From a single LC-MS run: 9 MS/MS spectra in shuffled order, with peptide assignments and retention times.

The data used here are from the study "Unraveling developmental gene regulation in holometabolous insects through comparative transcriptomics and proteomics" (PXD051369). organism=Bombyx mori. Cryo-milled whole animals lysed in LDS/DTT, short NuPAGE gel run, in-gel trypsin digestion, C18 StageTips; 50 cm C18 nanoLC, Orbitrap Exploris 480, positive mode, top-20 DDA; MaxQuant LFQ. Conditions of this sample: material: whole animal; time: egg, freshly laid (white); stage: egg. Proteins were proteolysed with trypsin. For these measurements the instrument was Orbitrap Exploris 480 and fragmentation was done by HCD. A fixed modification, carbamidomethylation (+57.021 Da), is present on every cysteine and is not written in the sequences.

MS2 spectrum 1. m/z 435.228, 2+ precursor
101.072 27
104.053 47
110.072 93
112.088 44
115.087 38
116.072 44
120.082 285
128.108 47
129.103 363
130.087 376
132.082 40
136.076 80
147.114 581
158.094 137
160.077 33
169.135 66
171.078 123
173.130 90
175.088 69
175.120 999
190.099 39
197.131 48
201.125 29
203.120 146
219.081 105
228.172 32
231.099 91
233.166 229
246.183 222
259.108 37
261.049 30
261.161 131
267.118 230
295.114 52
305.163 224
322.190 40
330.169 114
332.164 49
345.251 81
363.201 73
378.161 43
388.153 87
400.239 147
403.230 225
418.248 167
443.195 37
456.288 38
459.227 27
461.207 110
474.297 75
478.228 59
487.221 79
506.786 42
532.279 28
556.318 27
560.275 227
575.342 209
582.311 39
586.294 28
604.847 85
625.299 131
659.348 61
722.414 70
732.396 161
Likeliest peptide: M[Oxidation]FTEVVK, probability 0.99
Peaks accounted for: [(104.053, "imm. M"), (120.082, "imm. F"), (129.103, "y1-H2O"), (130.087, "y1-NH3"), (147.114, "y1"), (228.172, "y2-H2O"), (246.183, "y2"), (267.118, "a2"), (295.114, "b2"), (330.169, "internal TEV"), (332.164, "b3-CH4SO"), (345.251, "y3"), (403.230, "precursor-CH4SO++"), (456.288, "y4-H2O"), (461.207, "b4-CH4SO"), (474.297, "y4"), (560.275, "b5-CH4SO"), (575.342, "y5"), (659.348, "b6-CH4SO"), (722.414, "y6")]
Elution time: 47.3 minutes

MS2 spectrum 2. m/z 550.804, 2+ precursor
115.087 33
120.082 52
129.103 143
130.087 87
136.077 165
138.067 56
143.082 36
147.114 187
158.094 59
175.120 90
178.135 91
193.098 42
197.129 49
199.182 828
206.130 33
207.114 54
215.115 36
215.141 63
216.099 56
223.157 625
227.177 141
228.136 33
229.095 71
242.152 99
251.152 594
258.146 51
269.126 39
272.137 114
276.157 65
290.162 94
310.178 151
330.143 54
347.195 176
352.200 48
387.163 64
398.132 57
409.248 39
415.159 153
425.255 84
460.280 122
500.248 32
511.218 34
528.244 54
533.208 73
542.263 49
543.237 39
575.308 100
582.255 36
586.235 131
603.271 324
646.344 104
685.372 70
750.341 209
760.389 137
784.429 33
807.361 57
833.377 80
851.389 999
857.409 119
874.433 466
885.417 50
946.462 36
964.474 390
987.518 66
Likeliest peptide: LINNADIAEK, probability 0.99
Peaks accounted for: [(129.103, "y1-H2O"), (130.087, "y1-NH3"), (147.114, "y1"), (199.182, "a2"), (227.177, "b2"), (258.146, "y2-H2O"), (276.157, "y2"), (347.195, "y3"), (415.159, "internal NNAD"), (460.280, "y4"), (575.308, "y5"), (646.344, "y6"), (760.389, "y7"), (857.409, "y8-NH3"), (874.433, "y8"), (987.518, "y9")]
Another precursor seems to contribute: HLTFPGNCR, 2+, precursor 551.27. Ions: y1 175.120, b2 251.152, b3 352.200, y5 603.271, y6 750.341, y7 851.389, y8 964.474
Elution time: 47.6 minutes

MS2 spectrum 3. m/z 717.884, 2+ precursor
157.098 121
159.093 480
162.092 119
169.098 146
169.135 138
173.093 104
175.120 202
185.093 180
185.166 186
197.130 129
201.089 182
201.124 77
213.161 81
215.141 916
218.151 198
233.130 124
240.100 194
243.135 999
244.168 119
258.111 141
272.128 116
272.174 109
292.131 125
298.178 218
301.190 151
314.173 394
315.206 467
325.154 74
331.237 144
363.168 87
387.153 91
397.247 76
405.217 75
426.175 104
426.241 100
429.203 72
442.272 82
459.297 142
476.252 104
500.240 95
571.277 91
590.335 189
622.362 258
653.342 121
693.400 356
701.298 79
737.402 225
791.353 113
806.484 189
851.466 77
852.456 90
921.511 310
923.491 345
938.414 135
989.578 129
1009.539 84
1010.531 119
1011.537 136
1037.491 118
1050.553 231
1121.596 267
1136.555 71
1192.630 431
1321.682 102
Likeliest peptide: IEAAEDIAYQLAK, probability 0.99
Peaks accounted for: [(173.093, "internal EA-CO"), (201.089, "internal EA"), (201.124, "y2-NH3"), (215.141, "a2"), (218.151, "y2"), (243.135, "b2"), (272.128, "internal EAA"), (292.131, "internal YQ"), (314.173, "b3"), (331.237, "y3"), (363.168, "internal AYQ"), (387.153, "internal AAED"), (405.217, "internal YQL"), (429.203, "internal AEDI"), (442.272, "y4-NH3"), (459.297, "y4"), (476.252, "internal IAYQ"), (622.362, "y5"), (693.400, "y6"), (806.484, "y7"), (921.511, "y8"), (1050.553, "y9"), (1121.596, "y10"), (1192.630, "y11"), (1321.682, "y12")]
Elution time: 89.5 minutes

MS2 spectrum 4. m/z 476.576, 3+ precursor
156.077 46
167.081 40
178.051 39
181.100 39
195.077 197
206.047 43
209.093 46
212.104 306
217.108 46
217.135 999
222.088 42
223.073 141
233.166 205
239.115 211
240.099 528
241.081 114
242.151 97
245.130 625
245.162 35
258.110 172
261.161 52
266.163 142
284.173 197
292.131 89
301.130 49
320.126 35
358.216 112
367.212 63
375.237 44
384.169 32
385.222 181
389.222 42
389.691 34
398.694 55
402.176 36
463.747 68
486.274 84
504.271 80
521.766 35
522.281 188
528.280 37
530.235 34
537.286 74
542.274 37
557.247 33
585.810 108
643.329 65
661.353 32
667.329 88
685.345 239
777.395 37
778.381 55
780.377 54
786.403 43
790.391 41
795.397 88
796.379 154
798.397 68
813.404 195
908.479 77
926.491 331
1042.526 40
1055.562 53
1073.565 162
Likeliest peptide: EQPFLQYHTHK, probability 0.99
Peaks accounted for: [(217.135, "internal PF-CO"), (233.166, "internal FL-CO"), (239.115, "internal HT"), (240.099, "b2-H2O"), (241.081, "b2-NH3"), (242.151, "internal LQ"), (245.130, "internal PF"), (258.110, "b2"), (261.161, "internal FL"), (266.163, "y2-H2O"), (284.173, "y2"), (292.131, "internal QY"), (301.130, "internal YH"), (358.216, "internal PFL"), (367.212, "y3-H2O"), (384.169, "internal YHT-H2O"), (385.222, "y3"), (389.222, "internal FLQ"), (398.694, "y6-NH3++"), (402.176, "internal YHT"), (463.747, "y7++"), (486.274, "internal QPFL"), (504.271, "y4-H2O"), (522.281, "y4"), (528.280, "y8-H2O++"), (530.235, "internal QYHT"), (537.286, "y8++"), (542.274, "internal LQYH"), (585.810, "y9++"), (667.329, "y5-H2O"), (685.345, "y5"), (786.403, "internal PFLQYH"), (795.397, "y6-H2O"), (796.379, "y6-NH3"), (813.404, "y6"), (908.479, "y7-H2O"), (926.491, "y7"), (1073.565, "y8")]
Elution time: 46.8 minutes

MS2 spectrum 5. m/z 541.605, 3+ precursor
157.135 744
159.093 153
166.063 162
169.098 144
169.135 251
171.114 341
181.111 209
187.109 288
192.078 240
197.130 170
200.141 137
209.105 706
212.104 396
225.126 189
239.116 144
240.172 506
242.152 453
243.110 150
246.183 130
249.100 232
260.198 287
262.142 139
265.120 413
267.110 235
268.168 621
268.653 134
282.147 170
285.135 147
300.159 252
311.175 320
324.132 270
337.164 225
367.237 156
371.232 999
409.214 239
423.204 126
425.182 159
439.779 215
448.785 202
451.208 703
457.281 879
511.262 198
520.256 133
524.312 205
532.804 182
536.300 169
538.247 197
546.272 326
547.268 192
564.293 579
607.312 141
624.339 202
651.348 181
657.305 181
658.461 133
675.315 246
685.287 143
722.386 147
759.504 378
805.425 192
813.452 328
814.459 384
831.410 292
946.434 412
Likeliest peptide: AHQNLLDGVEHFDK, probability 0.99
Peaks accounted for: [(181.111, "a2"), (209.105, "b2"), (262.142, "y2"), (337.164, "b3"), (409.214, "y3"), (423.204, "internal GVEH"), (451.208, "b4"), (536.300, "a5"), (546.272, "y4"), (547.268, "b5-NH3"), (564.293, "b5"), (657.305, "y5-H2O"), (675.315, "y5"), (831.410, "y7"), (946.434, "y8")]
Another precursor seems to contribute: DAHTLIATLK, 2+, precursor 541.82. Ions: y2 260.198, b3 324.132, b4 425.182, b6 651.348, b7 722.386, y7 759.504
Elution time: 68.9 minutes

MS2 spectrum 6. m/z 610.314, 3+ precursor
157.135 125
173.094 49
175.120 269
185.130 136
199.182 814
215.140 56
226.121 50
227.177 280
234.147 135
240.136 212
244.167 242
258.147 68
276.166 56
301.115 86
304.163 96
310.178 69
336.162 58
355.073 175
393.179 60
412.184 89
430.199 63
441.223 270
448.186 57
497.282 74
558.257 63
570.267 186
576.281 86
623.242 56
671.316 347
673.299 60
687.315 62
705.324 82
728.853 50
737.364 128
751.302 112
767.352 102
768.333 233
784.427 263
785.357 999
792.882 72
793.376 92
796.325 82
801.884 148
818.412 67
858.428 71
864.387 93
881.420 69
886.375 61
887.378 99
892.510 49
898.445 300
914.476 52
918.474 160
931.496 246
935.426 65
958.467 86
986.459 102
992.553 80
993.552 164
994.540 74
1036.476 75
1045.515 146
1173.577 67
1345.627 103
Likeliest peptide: IIEKGDQFINTEHER, probability 0.99
Peaks accounted for: [(175.120, "y1"), (199.182, "a2"), (227.177, "b2"), (234.147, "b4-NH3++"), (240.136, "internal EK-H2O"), (258.147, "internal EK"), (301.115, "internal GDQ"), (304.163, "y2"), (336.162, "y5++"), (430.199, "internal EKGD"), (441.223, "y3"), (448.186, "internal GDQF"), (570.267, "y4"), (671.316, "y5"), (728.853, "y12-NH3++"), (737.364, "y12++"), (767.352, "y6-H2O"), (768.333, "y6-NH3"), (784.427, "b7"), (785.357, "y6"), (792.882, "y13-H2O++"), (793.376, "y13-NH3++"), (801.884, "y13++"), (858.428, "y14++"), (881.420, "y7-NH3"), (898.445, "y7"), (914.476, "b8-NH3"), (931.496, "b8"), (1045.515, "y8"), (1173.577, "y9"), (1345.627, "y11")]
Elution time: 48.6 minutes

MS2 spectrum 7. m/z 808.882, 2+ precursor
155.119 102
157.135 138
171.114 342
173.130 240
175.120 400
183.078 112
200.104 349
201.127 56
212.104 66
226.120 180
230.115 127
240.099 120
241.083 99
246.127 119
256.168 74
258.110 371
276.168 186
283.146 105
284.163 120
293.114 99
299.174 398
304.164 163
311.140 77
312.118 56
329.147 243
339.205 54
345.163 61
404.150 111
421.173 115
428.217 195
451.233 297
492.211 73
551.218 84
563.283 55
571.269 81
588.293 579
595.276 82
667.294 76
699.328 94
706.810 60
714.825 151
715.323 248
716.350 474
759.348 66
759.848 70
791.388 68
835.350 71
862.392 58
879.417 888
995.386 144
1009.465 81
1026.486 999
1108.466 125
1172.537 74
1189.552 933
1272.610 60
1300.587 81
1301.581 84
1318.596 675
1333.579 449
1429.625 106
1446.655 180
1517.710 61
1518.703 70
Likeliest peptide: VAQEYFYQHFER, probability 0.99
Peaks accounted for: [(171.114, "b2"), (175.120, "y1"), (200.104, "internal AQ"), (230.115, "internal QE-CO"), (240.099, "internal QE-H2O"), (258.110, "internal QE"), (283.146, "internal YF-CO"), (293.114, "internal EY"), (299.174, "b3"), (304.164, "y2"), (311.140, "internal YF"), (329.147, "internal AQE"), (421.173, "internal QEY"), (428.217, "b4"), (451.233, "y3"), (492.211, "internal AQEY"), (571.269, "y4-NH3"), (588.293, "y4"), (595.276, "y8++"), (699.328, "y5-NH3"), (714.825, "y10-H2O++"), (715.323, "y10-NH3++"), (716.350, "y5"), (759.348, "y11++"), (759.848, "y11++ isotope"), (862.392, "y6-NH3"), (879.417, "y6"), (1009.465, "y7-NH3"), (1026.486, "y7"), (1189.552, "y8"), (1300.587, "y9-H2O"), (1301.581, "y9-H2O isotope"), (1318.596, "y9"), (1429.625, "y10-NH3"), (1446.655, "y10")]
Elution time: 72.1 minutes

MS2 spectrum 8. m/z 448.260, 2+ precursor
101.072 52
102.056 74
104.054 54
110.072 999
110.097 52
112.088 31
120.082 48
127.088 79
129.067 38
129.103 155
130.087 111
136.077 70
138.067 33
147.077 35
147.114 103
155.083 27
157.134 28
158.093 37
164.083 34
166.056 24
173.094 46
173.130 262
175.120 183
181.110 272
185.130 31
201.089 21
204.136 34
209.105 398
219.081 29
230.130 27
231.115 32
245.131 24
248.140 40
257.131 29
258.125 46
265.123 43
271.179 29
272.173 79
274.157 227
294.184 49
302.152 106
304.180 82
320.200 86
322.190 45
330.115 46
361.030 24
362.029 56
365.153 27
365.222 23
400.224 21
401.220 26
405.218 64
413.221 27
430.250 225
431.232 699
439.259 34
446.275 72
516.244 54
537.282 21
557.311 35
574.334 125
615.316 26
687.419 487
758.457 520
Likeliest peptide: HALQSALR, probability 0.99
Peaks accounted for: [(101.072, "imm. Q"), (110.072, "imm. H"), (112.088, "imm. R-NH3"), (157.134, "internal AL-CO"), (158.093, "y1-NH3"), (175.120, "y1"), (181.110, "a2"), (185.130, "internal AL"), (209.105, "b2"), (271.179, "y2-NH3"), (304.180, "b3-H2O"), (322.190, "b3"), (400.224, "internal ALQS"), (439.259, "precursor-H2O++"), (446.275, "y4"), (537.282, "b5"), (557.311, "y5-NH3"), (574.334, "y5"), (687.419, "y6"), (758.457, "y7")]
Elution time: 30.6 minutes

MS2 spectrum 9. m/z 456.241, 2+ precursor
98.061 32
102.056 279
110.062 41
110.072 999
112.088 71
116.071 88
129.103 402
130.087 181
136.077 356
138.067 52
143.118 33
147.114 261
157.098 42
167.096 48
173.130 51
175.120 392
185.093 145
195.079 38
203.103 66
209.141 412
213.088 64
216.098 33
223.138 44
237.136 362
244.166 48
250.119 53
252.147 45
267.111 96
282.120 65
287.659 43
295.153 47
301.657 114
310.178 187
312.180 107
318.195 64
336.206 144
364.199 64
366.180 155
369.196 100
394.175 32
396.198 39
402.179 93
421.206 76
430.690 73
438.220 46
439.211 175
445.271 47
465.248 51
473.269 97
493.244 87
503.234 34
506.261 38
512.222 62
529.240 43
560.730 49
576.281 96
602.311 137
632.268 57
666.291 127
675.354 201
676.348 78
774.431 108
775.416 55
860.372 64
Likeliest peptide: HVVHEYK, probability 0.99
Peaks accounted for: [(102.056, "imm. E"), (110.072, "imm. H"), (129.103, "y1-H2O"), (130.087, "y1-NH3"), (136.077, "imm. Y"), (147.114, "y1"), (209.141, "a2"), (237.136, "b2"), (267.111, "internal HE"), (301.657, "b5++"), (310.178, "y2"), (318.195, "b3-H2O"), (336.206, "b3"), (366.180, "internal VHE"), (421.206, "y3-H2O"), (445.271, "a4"), (465.248, "internal VVHE"), (473.269, "b4"), (529.240, "internal VHEY"), (576.281, "y4"), (602.311, "b5"), (675.354, "y5"), (774.431, "y6")]
Elution time: 14.5 minutes